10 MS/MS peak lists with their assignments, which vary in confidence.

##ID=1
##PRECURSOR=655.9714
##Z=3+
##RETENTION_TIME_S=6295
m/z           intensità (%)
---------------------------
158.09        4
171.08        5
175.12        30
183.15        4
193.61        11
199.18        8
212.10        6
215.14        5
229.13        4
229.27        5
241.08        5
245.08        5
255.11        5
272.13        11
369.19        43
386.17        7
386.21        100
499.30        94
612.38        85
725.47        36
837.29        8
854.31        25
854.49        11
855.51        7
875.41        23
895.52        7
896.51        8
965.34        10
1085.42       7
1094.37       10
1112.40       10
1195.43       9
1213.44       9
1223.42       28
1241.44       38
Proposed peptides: {"ESGNDTIDEEELILPNR with a sodium ion in place of a proton (+21.982 Da); the site is not settled": "high"}
From protein: PHD finger protein 3 (PHF3, Q92576) | Taxon: Homo sapiens | Neutral mass: 1964.892 Da
Peak identities: 158.09 y1-NH3, 175.12 y1, 193.61 y3(2+), 212.10 int PN, 215.14 int TI, 245.08 int DE, 272.13 y2-NH3, 369.19 y3-NH3, 386.21 y3, 499.30 y4, 612.38 y5, 725.47 y6, 854.31 b8, 875.41 y15(2+), 965.34 b9-H2O, 1112.40 b10, 1213.44 a11, 1223.42 b11-H2O, 1241.44 b11

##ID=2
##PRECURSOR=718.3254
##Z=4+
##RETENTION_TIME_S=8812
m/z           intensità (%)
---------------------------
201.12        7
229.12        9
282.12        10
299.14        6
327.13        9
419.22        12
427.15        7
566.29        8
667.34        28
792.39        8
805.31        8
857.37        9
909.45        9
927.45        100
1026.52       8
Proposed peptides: {"VEAEDVGVYYC[Methylthio]AN[Deamidated]LQELPYTFGGGTK": "low", "VEAEDVGVYYC[Methylthio]ANLQ[Deamidated]ELPYTFGGGTK": "very low"}
Neutral mass: 2869.272 Da
Peak identities (first sequence): 201.12 a2, 229.12 b2, 299.14 int YY-CO, 327.13 int YY, 419.22 y5, 566.29 y6, 667.34 y7, 909.45 y9-H2O, 927.45 y9

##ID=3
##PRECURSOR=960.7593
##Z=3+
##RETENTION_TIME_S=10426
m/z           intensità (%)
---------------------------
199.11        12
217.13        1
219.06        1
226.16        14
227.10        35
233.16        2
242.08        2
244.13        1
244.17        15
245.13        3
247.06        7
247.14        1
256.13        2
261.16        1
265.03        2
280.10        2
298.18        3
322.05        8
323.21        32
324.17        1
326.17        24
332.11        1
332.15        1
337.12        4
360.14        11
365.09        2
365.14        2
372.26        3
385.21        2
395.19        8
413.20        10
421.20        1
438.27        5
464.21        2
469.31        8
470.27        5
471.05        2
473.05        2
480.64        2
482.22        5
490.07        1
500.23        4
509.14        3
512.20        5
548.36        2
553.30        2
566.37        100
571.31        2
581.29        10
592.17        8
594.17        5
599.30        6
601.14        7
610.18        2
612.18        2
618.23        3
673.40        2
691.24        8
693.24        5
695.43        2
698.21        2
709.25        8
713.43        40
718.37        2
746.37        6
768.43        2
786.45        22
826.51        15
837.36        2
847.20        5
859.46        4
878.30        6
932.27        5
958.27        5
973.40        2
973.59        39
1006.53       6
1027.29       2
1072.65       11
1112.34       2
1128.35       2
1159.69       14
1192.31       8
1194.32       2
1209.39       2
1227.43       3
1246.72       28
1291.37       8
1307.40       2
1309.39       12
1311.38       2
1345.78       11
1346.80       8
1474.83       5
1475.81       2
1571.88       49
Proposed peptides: {"DC[Methylthio]GC[Trioxidation]KPC[Methylthio]IC[Methylthio]TVPEVSSVFIFPPKPK": "high"}
Calculated mass: 2879.2569 Da | Neutral mass: 2879.256 Da
Peak identities: 199.11 int PE-CO, 217.13 int FP-CO, 219.06 int PC[Methylthio]-CO, 226.16 y2-H2O, 227.10 int PE, 233.16 int FI-CO, 244.17 y2, 245.13 int FP, 247.06 int PC[Methylthio], 247.14 int VF, 261.16 int FI, 265.03 b2, 280.10 int C[Trioxidation]K, 298.18 int TVP, 322.05 b3, 323.21 int PPK, 326.17 int VPE, 337.12 int GC[Trioxidation]K, 360.14 int PC[Methylthio]I, 372.26 y3, 413.20 int PEVS, 421.20 int SSVF, 469.31 y4, 470.27 int FPPK, 473.05 b4, 480.64 b8(2+), 500.23 int PEVSS, 509.14 int PC[Methylthio]IC[Methylthio], 566.37 y5, 599.30 int PEVSSV, 601.14 b5, 610.18 int PC[Methylthio]IC[Methylthio]T, 673.40 y12(2+), 709.25 int PC[Methylthio]IC[Methylthio]TV, 713.43 y6, 786.45 y14(2+), 826.51 y7, 847.20 b7, 973.59 y8, 1072.65 y9, 1159.69 y10, 1192.31 b10-H2O, 1246.72 y11, 1291.37 b11-H2O, 1309.39 b11, 1345.78 y12, 1474.83 y13, 1571.88 y14

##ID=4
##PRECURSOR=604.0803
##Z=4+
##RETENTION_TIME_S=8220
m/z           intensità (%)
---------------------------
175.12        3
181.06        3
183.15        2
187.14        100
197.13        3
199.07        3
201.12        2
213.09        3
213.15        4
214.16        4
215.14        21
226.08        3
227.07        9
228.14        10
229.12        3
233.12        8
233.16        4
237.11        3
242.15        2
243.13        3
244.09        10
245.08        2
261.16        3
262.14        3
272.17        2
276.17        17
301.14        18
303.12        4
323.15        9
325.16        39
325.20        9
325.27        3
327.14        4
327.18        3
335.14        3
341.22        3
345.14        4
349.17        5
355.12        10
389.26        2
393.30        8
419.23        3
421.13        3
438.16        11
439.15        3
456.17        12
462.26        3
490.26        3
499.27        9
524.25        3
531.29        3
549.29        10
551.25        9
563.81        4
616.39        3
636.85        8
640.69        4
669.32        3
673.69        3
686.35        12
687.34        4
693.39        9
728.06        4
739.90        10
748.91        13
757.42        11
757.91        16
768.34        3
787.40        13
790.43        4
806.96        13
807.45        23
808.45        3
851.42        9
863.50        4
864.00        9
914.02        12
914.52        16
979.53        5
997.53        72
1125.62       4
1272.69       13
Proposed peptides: {"TLQDQTLVQ[Deamidated]IFKPLTHSLSDK": "moderate", "TLQDQTLVQIFKPLTHSLSDK at M+1": "very low"}
From protein: PHD finger protein 3 (PHF3, Q92576) | Taxon: Homo sapiens | Neutral mass: 2412.292 Da
Peak identities (first sequence): 187.14 a2, 197.13 b2-H2O, 201.12 int SL, 214.16 int LQ-CO, 215.14 b2, 229.12 int VQ[Deamidated], 233.16 int IF-CO, 242.15 int LQ, 243.13 int Q[Deamidated]I, 244.09 int QD, 261.16 int IF, 262.14 y2, 276.17 int FK, 345.14 int DQT, 349.17 y3, 389.26 int IFK, 462.26 y4, 490.26 y9-H2O(2+), 499.27 y9(2+), 549.29 y5, 636.85 y11(2+), 669.32 b6-H2O, 686.35 y6, 687.34 b6, 693.39 y12(2+), 748.91 b13-NH3(2+), 757.42 b13(2+), 757.91 y13(2+), 787.40 y7, 807.45 y14(2+), 864.00 y15(2+), 914.52 y16(2+), 979.53 y9-H2O, 997.53 y9, 1125.62 y10, 1272.69 y11

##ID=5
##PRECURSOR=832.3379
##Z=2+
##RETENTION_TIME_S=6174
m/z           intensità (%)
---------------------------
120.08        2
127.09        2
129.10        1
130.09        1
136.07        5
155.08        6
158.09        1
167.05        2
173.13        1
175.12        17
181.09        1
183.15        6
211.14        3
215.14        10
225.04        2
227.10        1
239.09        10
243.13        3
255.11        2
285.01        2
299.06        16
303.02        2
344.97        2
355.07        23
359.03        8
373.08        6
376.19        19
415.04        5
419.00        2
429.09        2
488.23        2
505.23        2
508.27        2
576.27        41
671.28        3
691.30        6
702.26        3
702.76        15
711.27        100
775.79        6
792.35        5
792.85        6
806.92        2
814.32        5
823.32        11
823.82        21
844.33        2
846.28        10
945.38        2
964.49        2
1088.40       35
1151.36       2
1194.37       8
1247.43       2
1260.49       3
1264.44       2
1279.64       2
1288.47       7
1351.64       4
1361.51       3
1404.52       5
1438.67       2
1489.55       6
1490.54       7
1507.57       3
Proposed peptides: {"IEPLGYC[Methylthio]EDAESNR plus a sodium ion in place of a proton (+21.982 Da), site not determined": "high"}
From protein: PHD finger protein 3 (PHF3, Q92576) | Taxon: Homo sapiens | Neutral mass: 1662.661 Da
Peak identities: 136.07 immonium Y, 158.09 y1-NH3, 175.12 y1, 183.15 int PL-CO, 211.14 int PL, 215.14 a2, 227.10 int EP, 243.13 b2, 376.19 y3, 505.23 y4, 576.27 y5, 691.30 y6, 702.26 y12-H2O(2+), 702.76 y12-NH3(2+), 711.27 y12(2+), 775.79 y13(2+), 823.32 p-H2O(2+), 823.82 p-NH3(2+), 1088.40 b9, 1194.37 y10-NH3, 1260.49 a11, 1288.47 b11, 1404.52 y12-NH3, 1489.55 b13, 1490.54 b13+i

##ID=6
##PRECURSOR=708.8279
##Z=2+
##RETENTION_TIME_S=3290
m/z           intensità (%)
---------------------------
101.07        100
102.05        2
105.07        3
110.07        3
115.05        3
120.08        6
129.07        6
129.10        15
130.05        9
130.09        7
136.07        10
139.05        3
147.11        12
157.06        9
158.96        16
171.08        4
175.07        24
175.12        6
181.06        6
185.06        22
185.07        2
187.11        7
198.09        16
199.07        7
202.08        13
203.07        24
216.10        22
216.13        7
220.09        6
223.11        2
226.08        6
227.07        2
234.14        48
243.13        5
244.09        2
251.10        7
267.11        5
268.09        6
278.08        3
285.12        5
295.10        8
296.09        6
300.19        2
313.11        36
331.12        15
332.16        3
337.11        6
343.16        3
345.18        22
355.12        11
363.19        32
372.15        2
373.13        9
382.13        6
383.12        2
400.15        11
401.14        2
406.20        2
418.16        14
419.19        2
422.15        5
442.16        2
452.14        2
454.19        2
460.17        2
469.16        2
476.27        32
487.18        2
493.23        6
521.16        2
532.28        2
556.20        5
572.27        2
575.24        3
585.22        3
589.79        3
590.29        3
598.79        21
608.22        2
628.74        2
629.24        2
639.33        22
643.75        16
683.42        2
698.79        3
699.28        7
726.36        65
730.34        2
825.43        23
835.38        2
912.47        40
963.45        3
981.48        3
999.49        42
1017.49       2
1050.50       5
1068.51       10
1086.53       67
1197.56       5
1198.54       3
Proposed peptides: {"N[Deamidated]SQSSSVSYLESK": "high", "NSQ[Deamidated]SSSVSYLESK": "very low"}
Calculated mass: 1415.6416 Da | From protein: PHD finger protein 3 (PHF3, Q92576) | Taxon: Homo sapiens | Neutral mass: 1415.641 Da
Peak identities (first sequence): 101.07 immonium Q, 102.05 immonium E, 129.10 y1-H2O, 130.09 y1-NH3, 136.07 immonium Y, 147.11 y1, 175.07 a2, 185.06 b2-H2O, 187.11 int SV, 198.09 int SQ-H2O, 203.07 b2, 216.10 int SQ, 216.13 y2-H2O, 223.11 int SY-CO, 234.14 y2, 243.13 int LE, 251.10 int SY, 313.11 b3-H2O, 331.12 b3, 345.18 y3-H2O, 363.19 y3, 400.15 b4-H2O, 406.20 int YLE, 418.16 b4, 476.27 y4, 487.18 b5-H2O, 493.23 int SYLE, 598.79 y11-H2O(2+), 639.33 y5, 726.36 y6, 825.43 y7, 912.47 y8, 981.48 y9-H2O, 999.49 y9, 1068.51 y10-H2O, 1086.53 y10, 1197.56 y11-NH3

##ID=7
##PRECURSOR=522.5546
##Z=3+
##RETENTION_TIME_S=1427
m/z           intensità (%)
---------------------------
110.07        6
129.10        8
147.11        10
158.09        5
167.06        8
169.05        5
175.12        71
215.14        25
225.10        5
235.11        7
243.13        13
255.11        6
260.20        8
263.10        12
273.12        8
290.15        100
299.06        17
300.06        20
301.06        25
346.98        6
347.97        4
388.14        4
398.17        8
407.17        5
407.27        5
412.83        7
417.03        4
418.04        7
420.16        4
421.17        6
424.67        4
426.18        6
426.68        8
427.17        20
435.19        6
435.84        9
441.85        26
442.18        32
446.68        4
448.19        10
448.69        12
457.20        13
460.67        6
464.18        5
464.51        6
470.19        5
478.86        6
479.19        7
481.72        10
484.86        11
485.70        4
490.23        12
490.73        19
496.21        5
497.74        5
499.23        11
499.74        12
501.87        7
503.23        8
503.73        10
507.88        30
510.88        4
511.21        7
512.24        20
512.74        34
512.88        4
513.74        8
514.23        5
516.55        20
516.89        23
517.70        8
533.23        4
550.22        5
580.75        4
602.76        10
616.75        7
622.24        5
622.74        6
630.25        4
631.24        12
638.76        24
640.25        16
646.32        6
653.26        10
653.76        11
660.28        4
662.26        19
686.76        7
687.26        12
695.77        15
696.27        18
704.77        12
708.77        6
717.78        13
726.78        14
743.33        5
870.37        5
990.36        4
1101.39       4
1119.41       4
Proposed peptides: {"IESHETANLQDDR plus a calcium ion in place of two protons (+37.947 Da), site not determined": "high"}
From protein: PHD finger protein 3 (PHF3, Q92576) | Taxon: Homo sapiens | Neutral mass: 1564.642 Da
Peak identities: 110.07 immonium H, 158.09 y1-NH3, 175.12 y1, 215.14 a2, 243.13 b2, 273.12 y2-NH3, 290.15 y2, 388.14 y3-NH3, 412.83 y10(3+), 441.85 y11(3+), 442.18 y11(3+)+i, 460.67 b8(2+), 484.86 y12(3+), 516.55 p-H2O(3+), 516.89 p-H2O(3+)+i, 533.23 y4, 550.22 y9(2+), 638.76 b11(2+), 646.32 y5, 653.26 y11-H2O(2+), 653.76 y11-H2O(2+)+i, 662.26 y11(2+), 687.26 b12-H2O(2+), 696.27 b12(2+), 717.78 y12-H2O(2+), 726.78 y12(2+), 743.33 y6-NH3

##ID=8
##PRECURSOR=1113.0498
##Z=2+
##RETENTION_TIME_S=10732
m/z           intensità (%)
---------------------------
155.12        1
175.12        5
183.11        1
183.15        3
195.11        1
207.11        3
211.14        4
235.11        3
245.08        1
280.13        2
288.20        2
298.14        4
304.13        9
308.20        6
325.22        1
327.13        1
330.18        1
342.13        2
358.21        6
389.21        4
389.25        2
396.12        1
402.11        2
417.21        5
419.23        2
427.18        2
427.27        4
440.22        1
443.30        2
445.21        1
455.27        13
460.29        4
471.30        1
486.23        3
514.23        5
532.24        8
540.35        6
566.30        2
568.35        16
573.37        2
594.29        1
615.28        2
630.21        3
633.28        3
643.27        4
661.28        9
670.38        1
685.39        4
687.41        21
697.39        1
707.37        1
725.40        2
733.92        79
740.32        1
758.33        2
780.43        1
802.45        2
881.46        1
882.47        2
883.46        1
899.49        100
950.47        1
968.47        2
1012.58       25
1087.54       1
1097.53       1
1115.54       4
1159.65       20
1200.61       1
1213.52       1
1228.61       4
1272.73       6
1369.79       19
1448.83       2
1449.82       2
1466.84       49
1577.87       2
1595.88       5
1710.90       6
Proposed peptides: {"SFS[Phospho]LDEPPLFIPDNIATIR": "high", "S[Phospho]FSLDEPPLFIPDNIATIR": "very low"}
Calculated mass: 2224.0817 Da | From protein: PHD finger protein 3 (PHF3, Q92576) | Taxon: Homo sapiens | Neutral mass: 2224.085 Da
Peak identities (first sequence): 175.12 y1, 183.15 int PL-CO, 195.11 int PP, 207.11 a2, 211.14 int PL, 235.11 b2, 245.08 int DE, 288.20 y2, 304.13 b3-H3PO4, 308.20 int PPL, 327.13 int PDN, 342.13 int DEP, 358.21 int PLF, 389.25 y3, 396.12 int S[Phospho]LD, 402.11 b3, 417.21 b4-H3PO4, 440.22 int IPDN, 455.27 int PPLF, 460.29 y4, 471.30 int PLFI, 532.24 b5-H3PO4, 568.35 int PPLFI, 573.37 y5, 630.21 b5, 661.28 b6-H3PO4, 670.38 y6-NH3, 685.39 y12(2+), 687.41 y6, 725.40 y13-NH3(2+), 733.92 y13(2+), 802.45 y7, 882.47 y8-NH3, 899.49 y8, 968.47 b9-H3PO4, 1012.58 y9, 1115.54 b10-H3PO4, 1159.65 y10, 1213.52 b10, 1228.61 b11-H3PO4, 1272.73 y11, 1369.79 y12, 1448.83 y13-H2O, 1449.82 y13-NH3, 1466.84 y13, 1577.87 y14-H2O, 1595.88 y14, 1710.90 y15

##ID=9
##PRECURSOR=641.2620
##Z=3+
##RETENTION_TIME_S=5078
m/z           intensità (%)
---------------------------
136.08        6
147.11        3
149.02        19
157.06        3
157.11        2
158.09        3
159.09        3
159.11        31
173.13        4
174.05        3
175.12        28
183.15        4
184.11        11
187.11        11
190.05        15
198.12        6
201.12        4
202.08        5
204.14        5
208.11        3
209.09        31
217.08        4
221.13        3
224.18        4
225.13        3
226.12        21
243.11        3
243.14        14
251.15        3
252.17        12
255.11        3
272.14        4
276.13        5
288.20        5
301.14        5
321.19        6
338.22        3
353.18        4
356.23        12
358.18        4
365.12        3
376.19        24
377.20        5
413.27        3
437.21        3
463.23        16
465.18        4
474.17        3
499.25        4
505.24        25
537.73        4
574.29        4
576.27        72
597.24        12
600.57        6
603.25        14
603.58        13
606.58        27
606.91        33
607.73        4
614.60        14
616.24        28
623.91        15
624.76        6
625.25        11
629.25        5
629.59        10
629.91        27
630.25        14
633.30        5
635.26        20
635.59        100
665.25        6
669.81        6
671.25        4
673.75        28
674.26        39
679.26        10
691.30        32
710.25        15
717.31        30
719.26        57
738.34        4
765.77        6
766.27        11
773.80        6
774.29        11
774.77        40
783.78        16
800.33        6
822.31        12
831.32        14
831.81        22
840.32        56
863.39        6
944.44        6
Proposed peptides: {"NKIEPLGYC[Methylthio]EDAESNR with a calcium ion in place of two protons (+37.947 Da); the site is not settled": "high"}
From protein: PHD finger protein 3 (PHF3, Q92576) | Taxon: Homo sapiens | Neutral mass: 1920.764 Da
Peak identities: 136.08 immonium Y, 157.11 y1-H2O, 158.09 y1-NH3, 175.12 y1, 202.08 int SN, 217.08 int ES, 225.13 b2-H2O, 226.12 b2-NH3, 243.14 b2, 272.14 y2-NH3, 338.22 b3-H2O, 356.23 b3, 358.18 y3-H2O, 376.19 y3, 505.24 y4, 576.27 y5, 607.73 b10-NH3(2+), 616.24 b10(2+), 635.26 p-H2O(3+), 635.59 p-NH3(3+), 665.25 b11-NH3(2+), 673.75 b11(2+), 691.30 y6, 710.25 y12-H2O(2+), 719.26 y12(2+), 773.80 b13(2+), 774.77 y13-H2O(2+), 783.78 y13(2+), 831.32 y14-H2O(2+), 831.81 y14-NH3(2+), 840.32 y14(2+)

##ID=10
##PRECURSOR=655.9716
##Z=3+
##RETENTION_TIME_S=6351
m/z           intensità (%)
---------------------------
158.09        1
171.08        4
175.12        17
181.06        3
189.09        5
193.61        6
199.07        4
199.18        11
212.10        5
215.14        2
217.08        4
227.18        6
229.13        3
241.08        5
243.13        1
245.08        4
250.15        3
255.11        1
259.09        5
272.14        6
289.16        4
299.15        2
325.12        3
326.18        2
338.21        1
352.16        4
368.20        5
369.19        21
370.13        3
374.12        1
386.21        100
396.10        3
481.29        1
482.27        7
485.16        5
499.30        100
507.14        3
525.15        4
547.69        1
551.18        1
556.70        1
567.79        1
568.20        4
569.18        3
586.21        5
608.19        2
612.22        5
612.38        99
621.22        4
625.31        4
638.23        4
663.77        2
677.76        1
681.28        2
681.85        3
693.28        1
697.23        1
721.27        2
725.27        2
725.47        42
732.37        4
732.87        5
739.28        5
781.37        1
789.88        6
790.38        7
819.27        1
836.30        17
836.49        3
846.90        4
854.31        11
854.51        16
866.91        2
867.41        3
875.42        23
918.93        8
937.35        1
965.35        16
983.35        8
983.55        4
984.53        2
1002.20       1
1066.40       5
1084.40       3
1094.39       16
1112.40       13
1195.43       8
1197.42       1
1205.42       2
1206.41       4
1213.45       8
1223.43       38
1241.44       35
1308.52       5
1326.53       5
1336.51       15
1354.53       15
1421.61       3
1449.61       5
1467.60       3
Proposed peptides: {"ESGNDTIDEEELILPNR with a sodium ion in place of a proton (+21.982 Da); the site is not settled": "high"}
From protein: PHD finger protein 3 (PHF3, Q92576) | Taxon: Homo sapiens | Neutral mass: 1964.893 Da
Peak identities: 158.09 y1-NH3, 175.12 y1, 189.09 a2, 193.61 y3(2+), 199.07 b2-H2O, 199.18 int LI-CO, 212.10 int PN, 215.14 int TI, 217.08 b2, 227.18 int LI, 241.08 int EE-H2O, 243.13 int EL, 250.15 y4(2+), 259.09 int EE, 272.14 y2-NH3, 289.16 y2, 368.20 y3-H2O, 369.19 y3-NH3, 370.13 b4-H2O, 386.21 y3, 396.10 int DE[Cation:Na]E, 481.29 y4-H2O, 482.27 y4-NH3, 485.16 b5-H2O, 499.30 y4, 525.15 int DE[Cation:Na]EE, 567.79 y9(2+), 586.21 b6-H2O, 612.38 y5, 625.31 y10(2+), 681.85 y11(2+), 725.47 y6, 732.37 y12(2+), 732.87 y12(2+)+i, 781.37 y13-NH3(2+), 789.88 y13(2+), 790.38 y13(2+)+i, 836.49 y7-H2O, 846.90 y14(2+), 854.51 y7, 866.91 y15-NH3(2+), 867.41 y15-NH3(2+)+i, 875.42 y15(2+), 918.93 y16(2+), 965.35 b9-H2O, 983.35 b9, 983.55 y8, 1084.40 a10, 1094.39 b10-H2O, 1112.40 b10, 1213.45 a11, 1223.43 b11-H2O, 1241.44 b11, 1326.53 a12, 1336.51 b12-H2O, 1354.53 b12, 1467.60 b13

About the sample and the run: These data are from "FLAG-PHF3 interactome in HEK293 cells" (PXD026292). Sample source (organism): Homo sapiens. Sample conditions: strain: HEK293T; material: cells (anti-FLAG immunoprecipitate); time: 48 h after transfection; extract: glycine eluate, trypsin digest. The digestion used trypsin. Instrument and fragmentation method: Q Exactive, HCD.